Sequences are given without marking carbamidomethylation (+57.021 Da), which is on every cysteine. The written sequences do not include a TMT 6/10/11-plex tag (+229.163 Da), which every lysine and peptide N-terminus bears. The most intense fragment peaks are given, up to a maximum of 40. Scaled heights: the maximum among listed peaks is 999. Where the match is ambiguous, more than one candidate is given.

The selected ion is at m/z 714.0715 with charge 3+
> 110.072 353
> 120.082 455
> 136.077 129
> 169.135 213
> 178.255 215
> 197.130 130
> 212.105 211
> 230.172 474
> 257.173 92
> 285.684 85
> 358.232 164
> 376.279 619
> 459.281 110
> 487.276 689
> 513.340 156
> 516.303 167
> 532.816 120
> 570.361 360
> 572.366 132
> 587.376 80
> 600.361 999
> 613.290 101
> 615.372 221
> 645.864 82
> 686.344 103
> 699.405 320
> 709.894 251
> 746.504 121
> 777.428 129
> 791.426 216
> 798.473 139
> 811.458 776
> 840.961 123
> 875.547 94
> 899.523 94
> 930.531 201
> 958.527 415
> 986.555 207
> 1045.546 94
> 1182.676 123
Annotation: {"110.072": "Imm-H", "120.082": "Imm-F", "169.135": "PV-CO internal", "197.130": "PV internal", "212.105": "PN internal", "230.172": "cleaved tag", "257.173": "y2++", "285.684": "y3++", "358.232": "b1+", "376.279": "y1+", "459.281": "a2+", "487.276": "b2+", "513.340": "y2+", "570.361": "y3+", "572.366": "a3+", "600.361": "b3+", "699.405": "y4+", "798.473": "y5+", "811.458": "b5+", "899.523": "y6+", "930.531": "a6+", "958.527": "b6+", "986.555": "y7+", "1182.676": "y9+"}
Suggested sequence: QEIPNFPVSTVEGHK
Conf.: confident
Close rivals: nothing close
Molecular formula: C91[13C]8H156N22[15N]2O28
Mass error: +9.2 ppm
Cleavages seen: 12 of 14
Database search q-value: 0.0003
From protein: Purine nucleoside phosphorylase (Dhaf_3448, B8FPN4)
Species: Desulfitobacterium hafniense
Observed mass: 2139.193 Da

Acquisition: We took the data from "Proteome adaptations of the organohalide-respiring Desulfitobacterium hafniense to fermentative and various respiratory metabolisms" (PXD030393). Organism(s): Desulfitobacterium hafniense DCB-2. Conditions of this sample: strain: DCB-2; material: cells; extract: OFF-Gel peptide fraction; fraction: 05. The enzyme used for digestion was trypsin. The measurements used Orbitrap Fusion Lumos as the mass spectrometer and HCD for fragmentation.